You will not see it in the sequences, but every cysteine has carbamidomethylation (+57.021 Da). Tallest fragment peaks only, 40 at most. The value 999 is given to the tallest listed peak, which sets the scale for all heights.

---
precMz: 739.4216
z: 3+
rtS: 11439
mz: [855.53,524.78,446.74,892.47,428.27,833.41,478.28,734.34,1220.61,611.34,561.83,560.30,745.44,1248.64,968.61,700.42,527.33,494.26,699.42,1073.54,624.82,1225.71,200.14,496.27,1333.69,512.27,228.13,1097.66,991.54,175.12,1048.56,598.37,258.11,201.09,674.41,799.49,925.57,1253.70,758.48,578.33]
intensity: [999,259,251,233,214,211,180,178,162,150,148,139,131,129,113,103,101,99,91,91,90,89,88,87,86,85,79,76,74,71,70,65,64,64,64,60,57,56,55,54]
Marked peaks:
  855.53 y8
  524.78 b11++
  446.74 b9++
  892.47 b9
  428.27 y8++
  478.28 b5
  560.30 b12++
  745.44 b8
  1248.64 b13
  968.61 y9
  624.82 b13++
  1225.71 y12
  200.14 int. NL-CO
  496.27 b10++
  228.13 int. NL
  1097.66 y10
  991.54 b10
  1048.56 b11
  258.11 int. GAE
  201.09 int. AE
  758.48 y7
Putative peptide: AGLHVPVAM(+15.99)VGAELPAVNLTIK (0.90)
Precursor error: +1.4 ppm | Bonds covered: 9 of 21 | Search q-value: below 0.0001 | Order not shown by the fragments: A1-V5, P6-A8, A16-K22

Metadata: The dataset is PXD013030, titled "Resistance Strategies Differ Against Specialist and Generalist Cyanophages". The enzyme used for digestion was trypsin. Acquired on Q Exactive with HCD.